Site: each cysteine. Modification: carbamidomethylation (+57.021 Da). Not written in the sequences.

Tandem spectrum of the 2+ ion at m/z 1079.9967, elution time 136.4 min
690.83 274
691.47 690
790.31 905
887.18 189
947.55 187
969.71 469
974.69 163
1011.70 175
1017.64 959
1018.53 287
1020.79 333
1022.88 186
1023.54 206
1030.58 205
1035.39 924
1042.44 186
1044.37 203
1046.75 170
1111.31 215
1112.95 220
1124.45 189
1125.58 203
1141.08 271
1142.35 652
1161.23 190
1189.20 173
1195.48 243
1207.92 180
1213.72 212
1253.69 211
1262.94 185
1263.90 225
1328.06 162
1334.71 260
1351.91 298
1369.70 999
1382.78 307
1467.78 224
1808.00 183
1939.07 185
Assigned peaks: 1142.35 -> y10, 1369.70 -> y12 +NI, 691.47 -> b5, 790.31 -> b6 +V, 1017.64 -> b8 +NI, 1467.78 -> b12, 1808.00 -> b15 +LNL, 1939.07 -> b16 +M, 1125.58 -> y10-NH3, 1018.53 -> b8 M+1
Assignment: [Acetyl]-DEYQLVNIDDGYLNLMTT, 0.35

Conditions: This one is from Schizosaccharomyces pombe OY26. Sample details: strain: oy26; material: whole cell lysate; extract: in-gel digest with AspN. The peptides come from proteins digested with Asp-N. The peptide ions were fragmented by CID; the mass spectrometer was LTQ Orbitrap Elite. Fragment masses are of low resolution, good to about 0.5 m/z.